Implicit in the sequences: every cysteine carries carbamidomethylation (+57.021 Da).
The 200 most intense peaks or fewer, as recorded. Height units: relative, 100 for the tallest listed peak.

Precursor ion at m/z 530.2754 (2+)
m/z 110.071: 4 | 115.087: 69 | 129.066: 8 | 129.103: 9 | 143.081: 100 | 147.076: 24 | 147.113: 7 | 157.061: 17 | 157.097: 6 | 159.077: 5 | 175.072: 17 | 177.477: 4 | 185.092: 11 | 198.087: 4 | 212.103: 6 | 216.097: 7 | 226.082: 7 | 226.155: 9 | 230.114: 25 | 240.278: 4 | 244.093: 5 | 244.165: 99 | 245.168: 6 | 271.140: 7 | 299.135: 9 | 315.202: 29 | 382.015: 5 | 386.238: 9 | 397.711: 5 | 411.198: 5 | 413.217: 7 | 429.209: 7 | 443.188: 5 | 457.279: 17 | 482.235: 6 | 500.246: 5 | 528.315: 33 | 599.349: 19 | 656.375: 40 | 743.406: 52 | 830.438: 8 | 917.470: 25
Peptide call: AASSSGAAAAAPK (prob. 99%)
Elemental formula: C43H74N14O17; Monoisotopic mass: 1058.5356 Da; Share of listed intensity explained: 89%; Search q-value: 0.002; Source protein: Ribosomal protein L23A (LOC118267047, A0A0K2CTV1); Neutral mass: 1058.536 Da; Order taken from the database: none
Annotated peaks:
a2: 115.09
int. GA: 129.07
y1-H2O: 129.10
b2: 143.08
int. SS-CO: 147.08
y1: 147.11
int. SS-H2O: 157.06
int. AS: 159.08
int. SS: 175.07
int. SGA-H2O: 198.09
b3-H2O: 212.10
int. SGA: 216.10
y2-H2O: 226.16
b3: 230.11
y2: 244.17
y2 isotope: 245.17
int. GAAA: 271.14
b4-H2O: 299.14
y3: 315.20
y4: 386.24
b6-H2O: 443.19
y5: 457.28
y6: 528.32
y7: 599.35
y8: 656.38
y9: 743.41
y10: 830.44
y11: 917.47

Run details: Species listed for the study: Spodoptera frugiperda and Trichoplusia ni. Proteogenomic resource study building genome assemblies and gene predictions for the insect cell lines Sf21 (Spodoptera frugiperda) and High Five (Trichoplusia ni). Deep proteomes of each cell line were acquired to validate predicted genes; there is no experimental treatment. Experimental condition: strain: Sf21; material: cells; extract: tryptic peptides, high pH reversed-phase prefractionated; method: MaxQuant Andromeda peak list, HCD FTMS. Enzyme used for proteolysis: trypsin. The peak lists were processed by MaxQuant, which moves fragments of known charge to their 1+ m/z.